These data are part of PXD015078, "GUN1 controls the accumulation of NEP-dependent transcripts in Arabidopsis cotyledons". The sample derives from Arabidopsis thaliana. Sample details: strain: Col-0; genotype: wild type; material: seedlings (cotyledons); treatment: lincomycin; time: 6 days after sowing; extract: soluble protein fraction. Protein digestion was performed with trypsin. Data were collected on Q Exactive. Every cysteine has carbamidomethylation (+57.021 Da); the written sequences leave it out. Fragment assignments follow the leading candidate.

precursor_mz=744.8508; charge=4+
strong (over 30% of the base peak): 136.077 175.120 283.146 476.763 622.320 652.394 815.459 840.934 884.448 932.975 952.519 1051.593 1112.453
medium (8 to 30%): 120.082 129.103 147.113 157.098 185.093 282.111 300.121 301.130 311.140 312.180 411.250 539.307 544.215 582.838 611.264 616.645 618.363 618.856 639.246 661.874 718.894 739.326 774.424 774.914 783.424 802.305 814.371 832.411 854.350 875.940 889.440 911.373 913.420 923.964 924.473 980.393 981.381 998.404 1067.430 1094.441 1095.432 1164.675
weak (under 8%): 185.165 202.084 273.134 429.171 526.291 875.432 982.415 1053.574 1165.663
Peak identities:
175.120: y1 +R
312.180: y2 +H
411.250: y3 +V
539.307: y4 +Q
652.394: y5 +I
815.459: y6 +Y
952.519: y7 +H
476.763: y7++
1051.593: y8 +V
526.291: y8++
1164.675: y9 +L
582.838: y9++
618.363: y10++ +A
661.874: y11++ +S
718.894: y12++ +N
783.424: y13++ +E
840.934: y14++ +D
884.448: y15++ +S
932.975: y16++ +P
622.320: y16+++
311.140: b2 +YF
611.264: b4 +YH
739.326: b5 +Q
854.350: b6 +D
911.373: b7 +G
998.404: b8 +S
1112.453: b9 +N
774.424: y13-H2O++
774.914: y13-NH3++
832.411: y14-NH3++
875.432: y15-H2O++
875.940: y15-NH3++
923.964: y16-H2O++
924.473: y16-NH3++
980.393: b8-H2O
981.381: b8-NH3
1094.441: b9-H2O
1095.432: b9-NH3
283.146: a2
157.098: internal PS-CO
185.093: internal PS
202.084: internal SN
273.134: internal YH-CO
282.111: internal PSD-H2O
300.121: internal PSD
301.130: internal YH
544.215: internal YHQD
120.082: F immonium
136.077: Y immonium
Candidate: YFYHQDGSNPSDENSALVHYIQVHR - almost certain
Theoretical neutral mass: 2975.3587 Da | Mass error: +5.2 ppm | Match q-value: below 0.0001 | Protein match: Insulin-degrading enzyme-like 1, peroxisomal (PXM16, O22941) | Location: 739-763 | Organism: Arabidopsis thaliana | Neutral mass: 2975.374 Da | Order taken from the database: Y1-F2, Y3-H4